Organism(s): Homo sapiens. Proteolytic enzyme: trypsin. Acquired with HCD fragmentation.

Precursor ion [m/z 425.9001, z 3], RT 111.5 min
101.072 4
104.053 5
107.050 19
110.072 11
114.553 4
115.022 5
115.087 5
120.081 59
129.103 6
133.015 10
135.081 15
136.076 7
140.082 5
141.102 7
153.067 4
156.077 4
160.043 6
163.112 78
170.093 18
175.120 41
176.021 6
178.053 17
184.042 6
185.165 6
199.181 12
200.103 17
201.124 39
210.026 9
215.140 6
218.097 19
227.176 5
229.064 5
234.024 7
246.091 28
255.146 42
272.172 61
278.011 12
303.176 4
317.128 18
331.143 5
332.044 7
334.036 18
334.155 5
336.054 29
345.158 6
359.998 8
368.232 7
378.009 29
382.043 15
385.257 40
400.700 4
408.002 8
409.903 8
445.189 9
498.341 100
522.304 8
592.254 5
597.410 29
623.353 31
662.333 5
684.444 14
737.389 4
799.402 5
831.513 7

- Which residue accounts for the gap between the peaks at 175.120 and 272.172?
  The gap comes to 97.052. The residue that fits is proline (P), residue mass 97.053.

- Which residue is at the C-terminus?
  Arginine, R.

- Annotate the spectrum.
  175.120 y1 | 272.172 y2 | 385.257 y3 | 498.341 y4 | 597.410 y5 | 684.444 y6 | 831.513 y7 | 246.091 b2 | 317.128 b3 | 445.189 b4 | 592.254 b5 | 255.146 y2-NH3 | 368.232 y3-NH3 | 229.064 b2-NH3 | 218.097 a2 | 199.181 int. LL-CO | 200.103 int. AQ | 227.176 int. LL | 331.143 int. MAQ | 101.072 imm(Q) | 104.053 imm(M) | 120.081 imm(F)

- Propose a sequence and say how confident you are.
  NMAQFSVLLPR (99%)

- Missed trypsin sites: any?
  None.